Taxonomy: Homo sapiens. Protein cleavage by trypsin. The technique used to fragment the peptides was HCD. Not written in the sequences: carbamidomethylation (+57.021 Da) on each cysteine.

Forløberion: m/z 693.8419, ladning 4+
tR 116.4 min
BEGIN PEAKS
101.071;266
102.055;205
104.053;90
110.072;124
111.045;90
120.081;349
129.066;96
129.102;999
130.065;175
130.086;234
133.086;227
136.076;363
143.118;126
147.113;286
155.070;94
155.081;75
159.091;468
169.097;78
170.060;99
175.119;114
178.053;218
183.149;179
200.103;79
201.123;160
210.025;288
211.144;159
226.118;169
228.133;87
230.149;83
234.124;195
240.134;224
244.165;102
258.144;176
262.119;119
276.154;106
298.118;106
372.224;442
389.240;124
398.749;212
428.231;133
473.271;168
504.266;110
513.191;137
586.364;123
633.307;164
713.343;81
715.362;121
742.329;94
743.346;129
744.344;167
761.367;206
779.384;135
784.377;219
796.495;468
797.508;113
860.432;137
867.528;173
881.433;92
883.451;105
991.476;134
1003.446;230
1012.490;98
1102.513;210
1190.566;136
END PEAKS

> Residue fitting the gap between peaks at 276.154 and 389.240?
The gap equals 113.086 and corresponds to leucine or isoleucine (L/I), which has a residue mass of 113.084.

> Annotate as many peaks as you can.
129.102 = y1-H2O; 159.091 = Imm-W; 147.113 = y1; 101.071 = Imm-Q; 130.086 = y1-NH3; 240.134 = b2; 784.377 = b7; 1102.513 = y9-NH3; 761.367 = y6; 102.055 = Imm-E; 258.144 = y2-H2O; 473.271 = int KKES; 744.344 = y6-NH3; 633.307 = y5; 860.432 = y7; 1190.566 = y10; 779.384 = y13-NH3^2; 991.476 = y8; 743.346 = y6-H2O; 389.240 = y3; 504.266 = y4; 276.154 = y2; 883.451 = b8; 1012.490 = b9; 104.053 = Imm-M; 713.343 = b6

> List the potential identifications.
(-17.03)-QKKESEAVEWQQKAQMVQEDLEK
Match confidence: firm
Next best: none found

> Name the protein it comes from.
Moesin (MSN, P26038), residues 436 to 458.

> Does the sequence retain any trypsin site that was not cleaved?
3, after K2, K3 and K13.